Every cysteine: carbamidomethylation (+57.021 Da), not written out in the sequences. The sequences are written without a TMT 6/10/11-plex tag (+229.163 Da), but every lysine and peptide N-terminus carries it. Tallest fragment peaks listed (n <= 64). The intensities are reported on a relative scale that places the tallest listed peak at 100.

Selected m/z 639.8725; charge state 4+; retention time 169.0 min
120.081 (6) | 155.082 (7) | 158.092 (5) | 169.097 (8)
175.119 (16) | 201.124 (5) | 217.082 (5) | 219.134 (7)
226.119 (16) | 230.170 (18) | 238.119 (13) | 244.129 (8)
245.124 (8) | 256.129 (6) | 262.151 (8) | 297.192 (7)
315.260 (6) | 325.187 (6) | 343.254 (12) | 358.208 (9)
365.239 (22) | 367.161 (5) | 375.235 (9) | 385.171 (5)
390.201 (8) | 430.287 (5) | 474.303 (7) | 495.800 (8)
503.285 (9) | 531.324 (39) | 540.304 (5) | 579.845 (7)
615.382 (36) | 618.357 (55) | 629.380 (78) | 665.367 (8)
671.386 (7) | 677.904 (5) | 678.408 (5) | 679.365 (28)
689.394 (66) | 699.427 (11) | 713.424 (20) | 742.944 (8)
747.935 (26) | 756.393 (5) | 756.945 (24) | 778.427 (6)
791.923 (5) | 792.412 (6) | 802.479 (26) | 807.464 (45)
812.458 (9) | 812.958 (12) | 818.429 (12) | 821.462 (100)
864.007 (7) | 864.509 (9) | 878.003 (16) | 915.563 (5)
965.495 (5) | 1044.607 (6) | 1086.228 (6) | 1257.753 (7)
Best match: LSFSGLRAPVPASELLASGVLSR
Confidence: high, 99%
Alternative assignments: n/a
Molecular formula: C112[13C]4H195N30[15N]O33; Mass error: -1.1 ppm; Matched intensity: 72%; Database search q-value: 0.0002; Protein: Plectin (PLEC, Q15149); Protein positions: 3440-3462; Taxon: Homo sapiens; Observed mass: 2555.461 Da; Order taken from the database: F3-R7, A8-P9
Labelled peaks:
120.081 → F immonium
158.092 → y1-NH3
169.097 → internal-AP
175.119 → y1
201.124 → internal-LS
217.082 → internal-SE
226.119 → internal-SGV-H2O
230.170 → tag ion
238.119 → internal-PAS-H2O
244.129 → internal-SGV
245.124 → y2-NH3
256.129 → internal-PAS
262.151 → y2
315.260 → a1
343.254 → b1
358.208 → y3-NH3
375.235 → y3
385.171 → internal-PASE
430.287 → b2
474.303 → y4
495.800 → b7++
531.324 → y5
579.845 → b9++
618.357 → y6
629.380 → b10++
671.386 → y7-H2O
677.904 → b11++
678.408 → b11++ M+1
689.394 → y7
713.424 → b12++
747.935 → b13-H2O++
756.945 → b13++
802.479 → y8
812.458 → b14-H2O++
812.958 → b14-H2O++ M+1
821.462 → b14++
878.003 → b15++
915.563 → y9
1044.607 → y10
1257.753 → b10

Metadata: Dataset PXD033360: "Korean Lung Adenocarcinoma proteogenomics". The origin of the sample is Homo sapiens. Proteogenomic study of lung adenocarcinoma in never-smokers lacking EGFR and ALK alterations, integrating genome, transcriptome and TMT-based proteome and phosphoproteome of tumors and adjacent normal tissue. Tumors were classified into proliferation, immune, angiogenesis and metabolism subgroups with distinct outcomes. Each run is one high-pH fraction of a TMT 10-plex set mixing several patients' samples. The sample: material: lung tissue; clinical group: never-smoker lung adenocarcinoma without EGFR or ALK alteration; extract: tryptic peptides, high-pH reversed-phase fraction, global proteome; fraction: 1. The sample was digested using trypsin. MS instrument: Q Exactive | fragmentation: HCD.